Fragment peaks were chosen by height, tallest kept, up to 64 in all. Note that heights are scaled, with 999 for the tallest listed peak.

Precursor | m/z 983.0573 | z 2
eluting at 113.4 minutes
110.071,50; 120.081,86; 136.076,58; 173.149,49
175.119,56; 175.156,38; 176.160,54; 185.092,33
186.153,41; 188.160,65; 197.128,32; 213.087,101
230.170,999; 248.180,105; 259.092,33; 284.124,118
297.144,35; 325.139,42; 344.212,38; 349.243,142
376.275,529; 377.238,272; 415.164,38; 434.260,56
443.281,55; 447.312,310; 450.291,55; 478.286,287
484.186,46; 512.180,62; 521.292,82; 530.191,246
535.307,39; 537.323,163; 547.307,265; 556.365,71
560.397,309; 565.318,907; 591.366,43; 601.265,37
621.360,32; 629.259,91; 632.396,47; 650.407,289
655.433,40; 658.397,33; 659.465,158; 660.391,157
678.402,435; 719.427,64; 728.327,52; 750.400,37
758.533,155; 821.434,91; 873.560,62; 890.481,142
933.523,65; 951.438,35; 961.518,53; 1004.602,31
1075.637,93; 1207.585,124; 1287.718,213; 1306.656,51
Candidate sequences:
#1 [+229.1629]-FTSIPDAMDVVLAK[+229.1629]: 99%
Formula: C84[13C]8H151N17[15N]2O25S | Calculated monoisotopic mass: 1964.1058 Da | Precursor error: -2.9 ppm | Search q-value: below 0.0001 | Source protein: Nebulin (NEB, F6U1P4) | Species: Equus caballus | Neutral mass: 1964.100 Da
Peaks accounted for: 230.170 [cleaved tag]; 565.318 [b3]; 376.275 [y1]; 678.402 [b4]; 447.312 [y2]; 560.397 [y3]; 650.407 [a4]; 478.286 [b2]; 377.238 [b1]; 547.307 [b3-H2O]; 530.191 [PDAMD internal]; 1287.718 [y10]; 537.323 [a3]; 659.465 [y4]; 660.391 [b4-H2O]; 758.533 [y5]; 349.243 [a1]; 890.481 [b6]; 1207.585 [b9]; 284.124 [PDA internal]; 213.087 [PD internal]; 1075.637 [y8]; 629.259 [PDAMDV internal]; 120.081 [immonium F]; 933.523 [a7]; 873.560 [y6]; 450.291 [a2]; 961.518 [b7]; 1306.656 [b10]; 415.164 [PDAM internal]; 185.092 [PD-CO internal]; 1004.602 [y7]

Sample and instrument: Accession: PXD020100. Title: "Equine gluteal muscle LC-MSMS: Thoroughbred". The sample was taken from Equus caballus. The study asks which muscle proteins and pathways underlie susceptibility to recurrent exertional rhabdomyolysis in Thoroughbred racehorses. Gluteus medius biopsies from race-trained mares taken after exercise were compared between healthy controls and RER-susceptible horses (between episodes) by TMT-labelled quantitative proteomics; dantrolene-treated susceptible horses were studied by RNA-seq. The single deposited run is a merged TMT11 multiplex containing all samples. Sample details: strain: Thoroughbred; material: gluteus medius muscle; mixed groups: 5 RER-susceptible and 5 control horses in one TMT11 multiplex. The proteins had been digested by trypsin. Mass spectrometer: Q Exactive HF.